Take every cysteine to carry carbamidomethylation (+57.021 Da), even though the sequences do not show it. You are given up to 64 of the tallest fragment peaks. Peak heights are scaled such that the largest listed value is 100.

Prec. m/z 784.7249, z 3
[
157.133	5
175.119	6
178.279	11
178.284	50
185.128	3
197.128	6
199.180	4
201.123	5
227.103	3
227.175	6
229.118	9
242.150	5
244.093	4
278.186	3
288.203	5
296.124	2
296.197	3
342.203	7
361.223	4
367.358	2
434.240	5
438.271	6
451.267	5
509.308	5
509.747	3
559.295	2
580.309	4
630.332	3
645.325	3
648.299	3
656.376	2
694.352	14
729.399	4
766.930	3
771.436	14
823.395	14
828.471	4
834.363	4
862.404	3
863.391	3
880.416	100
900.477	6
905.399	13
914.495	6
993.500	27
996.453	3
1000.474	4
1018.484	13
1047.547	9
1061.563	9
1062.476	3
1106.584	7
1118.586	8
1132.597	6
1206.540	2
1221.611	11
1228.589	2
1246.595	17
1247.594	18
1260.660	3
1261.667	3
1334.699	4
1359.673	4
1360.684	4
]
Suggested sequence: ALGFGSDQEIIDLIGENEYLR
ID confidence: 45%
Other contenders: ALGFGSDQEILDLIGENEYLR (confidence 45%)
Peak identities (best match):
[
157.133	5 "a2+"
175.119	6 "y1+"
178.279	11 "none"
178.284	50 "none"
185.128	3 "b2+"
197.128	6 "none"
199.180	4 "internal-II-CO"
201.123	5 "internal-ID-CO"
227.103	3 "none"
227.175	6 "internal-II"
229.118	9 "internal-ID"
242.150	5 "b3+"
244.093	4 "internal-DQ"
278.186	3 "none"
288.203	5 "y2+"
296.124	2 "none"
296.197	3 "none"
342.203	7 "internal-IID"
361.223	4 "none"
367.358	2 "none"
434.240	5 "y3-NH3+"
438.271	6 "none"
451.267	5 "y3+"
509.308	5 "none"
509.747	3 "none"
559.295	2 "none"
580.309	4 "y4+"
630.332	3 "none"
645.325	3 "none"
648.299	3 "b7+"
656.376	2 "none"
694.352	14 "y5+"
729.399	4 "none"
766.930	3 "none"
771.436	14 "none"
823.395	14 "y6+"
828.471	4 "none"
834.363	4 "none"
862.404	3 "y7-H2O+"
863.391	3 "y7-NH3+"
880.416	100 "y7+"
900.477	6 "none"
905.399	13 "b9+"
914.495	6 "none"
993.500	27 "y8+"
996.453	3 "none"
1000.474	4 "b10-H2O+"
1018.484	13 "b10+"
1047.547	9 "none"
1061.563	9 "none"
1062.476	3 "none"
1106.584	7 "y9+"
1118.586	8 "none"
1132.597	6 "none"
1206.540	2 "none"
1221.611	11 "y10+"
1228.589	2 "b12-H2O+"
1246.595	17 "b12+"
1247.594	18 "b12+ isotope"
1260.660	3 "none"
1261.667	3 "none"
1334.699	4 "y11+"
1359.673	4 "b13+"
1360.684	4 "b13+ isotope"
]

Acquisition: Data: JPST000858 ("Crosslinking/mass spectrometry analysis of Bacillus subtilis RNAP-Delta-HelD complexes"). Conditions of this sample: organism: Bacillus subtilis; material: purified RNA polymerase complex; genotype: RNAP from helD and rpoE (delta) deletion strain; treatment: none (RNAP alone); extract: SEC-enriched crosslinked peptides; fraction: SEC fraction 7. Protein cleavage by trypsin. Measured on Orbitrap Fusion Lumos.